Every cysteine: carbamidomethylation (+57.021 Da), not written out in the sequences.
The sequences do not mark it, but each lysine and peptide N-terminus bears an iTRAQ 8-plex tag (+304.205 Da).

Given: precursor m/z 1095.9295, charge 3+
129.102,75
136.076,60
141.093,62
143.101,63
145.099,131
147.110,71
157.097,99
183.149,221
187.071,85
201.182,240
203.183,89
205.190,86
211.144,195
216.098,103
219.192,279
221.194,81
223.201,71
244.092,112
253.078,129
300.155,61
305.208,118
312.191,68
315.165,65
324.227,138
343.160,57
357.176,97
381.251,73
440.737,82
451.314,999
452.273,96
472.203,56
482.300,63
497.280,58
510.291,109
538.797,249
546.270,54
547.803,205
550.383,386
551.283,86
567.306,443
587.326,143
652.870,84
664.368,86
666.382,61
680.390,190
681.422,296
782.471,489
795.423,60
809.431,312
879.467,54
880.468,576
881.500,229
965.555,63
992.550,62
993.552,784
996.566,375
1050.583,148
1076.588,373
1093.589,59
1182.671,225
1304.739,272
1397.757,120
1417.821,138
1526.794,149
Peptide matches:
#1 FDIEAITPILGEGVESQSVDVTMVK [99%]
Mods: only the fixed ones; Molecular formula: C132[13C]14H241N33[15N]2O47S; Mass error: -0.3 ppm; Share of listed intensity explained: 69%; Cleavages seen: 15 of 24; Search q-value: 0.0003
Fragment matches: 451.314 = y1, 993.552 = b6, 880.468 = b5, 782.471 = y4, 567.306 = b2, 550.383 = y2, 996.566 = y6, 1076.588 = b7-18, 809.431 = b4, 681.422 = y3, 1304.739 = b9, 1182.671 = y8, 183.149 = PI-28 internal, 211.144 = PI internal, 680.390 = b3, 1526.794 = y11, 324.227 = PIL internal, 1417.821 = b10, 1397.757 = y10, 244.092 = GEG internal, 510.291 = PILGE internal, 216.098 = SQ internal, 157.097 = GV internal, 357.176 = LGEG internal, 187.071 = GE internal, 129.102 = GV-28 internal, 381.251 = PILG internal, 312.191 = ITP internal, 315.165 = QSV internal, 965.555 = a6, 300.155 = LGE internal, 343.160 = GEGV internal

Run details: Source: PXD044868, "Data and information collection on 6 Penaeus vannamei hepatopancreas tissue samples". The sample analysed here came from Penaeus vannamei. Conditions of this sample: material: hepatopancreas; treatment: white spot syndrome virus infection; time: 12 h post infection. Cleaved with trypsin. Acquired on Q Exactive HF.